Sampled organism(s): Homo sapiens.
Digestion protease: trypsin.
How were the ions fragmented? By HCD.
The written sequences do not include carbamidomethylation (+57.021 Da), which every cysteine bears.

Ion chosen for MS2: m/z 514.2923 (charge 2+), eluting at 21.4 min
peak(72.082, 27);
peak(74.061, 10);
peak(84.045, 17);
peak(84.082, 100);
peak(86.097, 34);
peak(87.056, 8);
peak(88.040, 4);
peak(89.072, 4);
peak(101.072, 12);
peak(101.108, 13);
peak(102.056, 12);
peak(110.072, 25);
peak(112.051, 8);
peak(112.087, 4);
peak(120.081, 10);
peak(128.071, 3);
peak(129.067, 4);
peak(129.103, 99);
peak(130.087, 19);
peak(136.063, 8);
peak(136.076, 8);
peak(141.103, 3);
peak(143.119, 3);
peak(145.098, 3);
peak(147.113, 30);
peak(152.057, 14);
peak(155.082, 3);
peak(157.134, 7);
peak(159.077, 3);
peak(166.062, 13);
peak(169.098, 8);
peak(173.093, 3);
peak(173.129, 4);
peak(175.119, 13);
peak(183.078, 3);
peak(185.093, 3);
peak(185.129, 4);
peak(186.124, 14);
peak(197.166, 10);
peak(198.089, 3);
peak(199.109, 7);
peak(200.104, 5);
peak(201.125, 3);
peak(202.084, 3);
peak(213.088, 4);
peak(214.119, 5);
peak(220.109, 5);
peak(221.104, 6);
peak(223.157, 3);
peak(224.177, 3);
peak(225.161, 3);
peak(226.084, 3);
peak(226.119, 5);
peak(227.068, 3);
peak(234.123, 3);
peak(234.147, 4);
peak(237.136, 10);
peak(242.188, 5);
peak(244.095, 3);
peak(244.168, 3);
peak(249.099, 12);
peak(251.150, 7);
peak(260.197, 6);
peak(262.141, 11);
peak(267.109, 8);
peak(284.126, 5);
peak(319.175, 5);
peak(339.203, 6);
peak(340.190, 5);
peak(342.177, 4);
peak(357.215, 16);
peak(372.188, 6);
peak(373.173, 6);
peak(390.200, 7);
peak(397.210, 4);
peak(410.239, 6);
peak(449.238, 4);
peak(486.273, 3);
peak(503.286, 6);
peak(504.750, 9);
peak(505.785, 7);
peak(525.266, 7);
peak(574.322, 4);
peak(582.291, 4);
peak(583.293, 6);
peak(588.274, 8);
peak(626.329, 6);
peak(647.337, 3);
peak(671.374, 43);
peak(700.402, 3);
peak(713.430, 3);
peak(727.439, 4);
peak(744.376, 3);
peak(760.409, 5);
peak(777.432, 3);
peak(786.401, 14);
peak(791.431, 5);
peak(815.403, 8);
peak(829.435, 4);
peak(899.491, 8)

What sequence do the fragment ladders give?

With a charge of 2+, the precursor at m/z 514.2923 amounts to 1026.570 Da as a neutral molecule.

y-ion series, C-terminus onward, starting at 19.018 (water plus a proton):
y1 147.113: +128.095 = K
y2 262.141: +115.028 = D
y3 390.200: +128.059 = Q
y4 503.286: +113.086 = L/I
y5 574.322: +71.036 = A
y6 671.374: +97.052 = P
y7 786.401: +115.027 = D
y8 899.491: +113.090 = L/I
Spacing between the final y ion and MH+: 128.09 = K

Reading the b ions from the N-terminus, with a proton (1.007) as the start:
b2 242.188: +241.181 = a gap that may be K + L/I (this step gives no order)
b3 357.215: +115.027 = D

The matched sequence, KLDPALQDK, has a theoretical mass of 1026.571 Da. Caveat: nothing in these steps tells L from I.

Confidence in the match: 0.99
Matched peaks: 84.045 (imm Q-NH3) | 84.082 (imm K-NH3) | 86.097 (imm L/I) | 88.040 (imm D) | 101.072 (imm Q) | 101.108 (a1) | 129.103 (y1-H2O) | 130.087 (y1-NH3) | 147.113 (y1) | 224.177 (b2-H2O) | 225.161 (b2-NH3) | 242.188 (b2) | 262.141 (y2) | 284.126 (internal DPA) | 339.203 (b3-H2O) | 340.190 (b3-NH3) | 357.215 (b3) | 372.188 (y3-H2O) | 373.173 (y3-NH3) | 390.200 (y3) | 397.210 (internal LDPA) | 410.239 (internal PALQ) | 503.286 (y4) | 505.785 (prec-NH3 2+) | 525.266 (internal PALQD) | 574.322 (y5) | 671.374 (y6) | 786.401 (y7) | 899.491 (y8)